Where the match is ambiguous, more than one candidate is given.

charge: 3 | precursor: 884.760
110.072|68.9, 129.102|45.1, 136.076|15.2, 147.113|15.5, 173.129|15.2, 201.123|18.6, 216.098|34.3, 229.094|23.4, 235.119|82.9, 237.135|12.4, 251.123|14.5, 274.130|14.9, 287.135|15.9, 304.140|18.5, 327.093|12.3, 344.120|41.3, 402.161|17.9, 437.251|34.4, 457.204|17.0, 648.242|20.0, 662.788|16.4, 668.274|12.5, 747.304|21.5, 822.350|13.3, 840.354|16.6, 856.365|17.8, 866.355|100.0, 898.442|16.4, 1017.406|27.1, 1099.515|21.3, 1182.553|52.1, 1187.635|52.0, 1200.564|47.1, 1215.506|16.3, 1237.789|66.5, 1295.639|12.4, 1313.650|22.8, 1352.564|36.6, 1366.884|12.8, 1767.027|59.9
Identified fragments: 147.113 is y1 +K | 1187.635 is y10 | 1017.406 is b8 | 1215.506 is b10 +PT | 1352.564 is b11 +H | 129.102 is y1-H2O | 668.274 is b11-NH3++ | 110.072 is imm H
Peptide matches:
- MQNERENDPTHIPLVEEVSTWK (confidence 0.60)
Precursor neutral mass: 2651.258 Da

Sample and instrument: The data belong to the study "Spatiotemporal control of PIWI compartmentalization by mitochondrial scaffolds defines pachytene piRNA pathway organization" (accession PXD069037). Sample: Mus musculus. Sample details: material: testis; genotype: wild type; time: adult; extract: immunoprecipitate. Proteins were cut into peptides with trypsin. The measurements were made on Q Exactive. Fragment peaks have been charge-reduced to 1+ wherever their charge could be determined.